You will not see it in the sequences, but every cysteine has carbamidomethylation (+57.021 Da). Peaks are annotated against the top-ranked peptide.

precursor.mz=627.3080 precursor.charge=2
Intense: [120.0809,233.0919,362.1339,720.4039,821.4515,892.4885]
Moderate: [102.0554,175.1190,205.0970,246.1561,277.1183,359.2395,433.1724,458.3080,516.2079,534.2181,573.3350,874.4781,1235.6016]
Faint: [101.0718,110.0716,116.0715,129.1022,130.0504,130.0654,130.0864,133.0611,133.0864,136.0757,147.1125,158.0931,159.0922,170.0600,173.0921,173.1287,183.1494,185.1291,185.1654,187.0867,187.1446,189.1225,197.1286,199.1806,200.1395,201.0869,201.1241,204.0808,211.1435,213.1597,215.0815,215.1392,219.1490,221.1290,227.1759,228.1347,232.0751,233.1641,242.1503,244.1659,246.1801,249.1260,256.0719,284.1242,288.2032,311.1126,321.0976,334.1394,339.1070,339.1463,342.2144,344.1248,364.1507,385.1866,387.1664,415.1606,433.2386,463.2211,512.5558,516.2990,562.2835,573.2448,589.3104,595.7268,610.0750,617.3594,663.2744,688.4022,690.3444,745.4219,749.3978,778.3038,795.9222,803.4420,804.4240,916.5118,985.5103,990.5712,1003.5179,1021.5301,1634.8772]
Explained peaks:
  175.12 y1 +R
  246.16 y2 +A
  359.24 y3 +L
  458.31 y4 +V
  573.34 y5 +D
  720.40 y6 +F
  821.45 y7 +T
  892.49 y8 +A
  1021.53 y9 +E
  233.09 b2 +(fo)-GF
  362.13 b3 +E
  433.17 b4 +A
  534.22 b5 +T
  158.09 y1-17
  342.21 y3-17
  803.44 y7-18
  804.42 y7-17
  874.48 y8-18
  1003.52 y9-18
  215.08 b2-18
  344.12 b3-18
  415.16 b4-18
  516.21 b5-18
  663.27 b6-18
  778.30 b7-18
  205.10 a2
  334.14 a3
  173.09 int(AT)
  185.13 int(LA)
  185.17 int(VL-28)
  201.09 int(EA)
  213.16 int(VL)
  277.12 int(FE)
  364.15 int(TFD)
  463.22 int(TFDV)
  102.06 imm E
  120.08 imm F
Candidate: (fo)-GFEATFDVLAR
P(correct): 85%
Also possible: none
Modified residues: formylation on the N-terminus | Formula: C57H84N14O18 | Cleavages seen: 9 of 10 | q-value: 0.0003 | Neutral mass: 1252.601 Da | Stretches of unproven order: G1-F2

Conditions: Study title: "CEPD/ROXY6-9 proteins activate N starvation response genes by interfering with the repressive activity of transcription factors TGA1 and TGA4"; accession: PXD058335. Biological source: Arabidopsis thaliana. Sample conditions: strain: Col-0; material: root; treatment: biotin 150 µM, 1 h; extract: streptavidin pull-down of biotinylated proteins. The sample was digested using trypsin. These spectra were measured on Q Exactive HF. Note that fragments of known charge are reported as if singly charged.